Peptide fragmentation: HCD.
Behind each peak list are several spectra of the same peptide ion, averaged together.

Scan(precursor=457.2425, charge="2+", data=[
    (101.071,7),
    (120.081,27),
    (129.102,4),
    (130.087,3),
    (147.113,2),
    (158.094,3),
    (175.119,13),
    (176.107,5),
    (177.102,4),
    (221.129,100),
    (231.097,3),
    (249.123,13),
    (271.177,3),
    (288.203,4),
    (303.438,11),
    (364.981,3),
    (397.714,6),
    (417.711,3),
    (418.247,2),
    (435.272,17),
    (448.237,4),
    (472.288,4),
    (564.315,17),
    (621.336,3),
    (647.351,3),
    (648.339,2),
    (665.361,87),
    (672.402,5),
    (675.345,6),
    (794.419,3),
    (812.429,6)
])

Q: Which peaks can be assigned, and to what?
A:
175.12 y1 +R
288.20 y2 +I
435.27 y3 +F
564.32 y4 +E
665.36 y5 +T
812.43 y6 +F
249.12 b2 +TF
158.09 y1-NH3
271.18 y2-NH3
418.25 y3-NH3
647.35 y5-H2O
648.34 y5-NH3
794.42 y6-H2O
397.71 y6-H2O++
221.13 a2
448.24 p-H2O++
231.10 internal TE
120.08 imm. F

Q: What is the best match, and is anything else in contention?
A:
1. TFTEFIR, 99%

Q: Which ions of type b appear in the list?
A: b2.

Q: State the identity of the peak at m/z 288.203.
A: The ion at m/z 288.203 is y2, corresponding to the last 2 residues (IR), charge 1+.